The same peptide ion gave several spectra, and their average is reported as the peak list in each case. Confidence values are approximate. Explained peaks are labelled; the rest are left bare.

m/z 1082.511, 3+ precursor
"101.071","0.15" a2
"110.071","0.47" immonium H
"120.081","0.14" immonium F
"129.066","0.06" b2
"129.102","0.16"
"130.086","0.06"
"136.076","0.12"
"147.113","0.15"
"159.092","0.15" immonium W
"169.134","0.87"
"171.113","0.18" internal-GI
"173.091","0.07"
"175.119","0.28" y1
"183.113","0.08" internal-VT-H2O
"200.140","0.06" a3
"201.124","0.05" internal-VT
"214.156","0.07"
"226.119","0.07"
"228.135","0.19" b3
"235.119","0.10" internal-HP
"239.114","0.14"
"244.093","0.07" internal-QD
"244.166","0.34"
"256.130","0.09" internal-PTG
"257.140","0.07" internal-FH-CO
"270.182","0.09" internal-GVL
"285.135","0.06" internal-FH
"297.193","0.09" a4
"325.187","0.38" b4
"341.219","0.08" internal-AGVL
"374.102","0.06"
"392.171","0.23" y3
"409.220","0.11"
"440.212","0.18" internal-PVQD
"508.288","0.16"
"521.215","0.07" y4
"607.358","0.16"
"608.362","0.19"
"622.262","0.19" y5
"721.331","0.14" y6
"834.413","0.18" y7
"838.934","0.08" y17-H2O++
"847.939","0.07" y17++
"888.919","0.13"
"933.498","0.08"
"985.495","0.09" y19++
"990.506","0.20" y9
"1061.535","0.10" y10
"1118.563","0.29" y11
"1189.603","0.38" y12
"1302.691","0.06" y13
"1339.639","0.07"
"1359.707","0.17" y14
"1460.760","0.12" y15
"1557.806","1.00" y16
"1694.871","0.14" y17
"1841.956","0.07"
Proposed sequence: AGVPVQDM[+15.9949]EM[+15.9949]WQFHPTGIAGAGVLVTEGC[+57.0215]R
Assignment confidence: 0.95
Modified residues: oxidation on M8, oxidation on M10 and carbamidomethylation on C29
Formula: C140H217N39O44S3
Backbone bonds with an ion: 19 of 29
Protein match: Succinate dehydrogenase flavoprotein subunit (sdhA, P0AC41)
Protein's organism: Escherichia coli

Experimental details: Sample species: Escherichia coli. Fragmentation = HCD.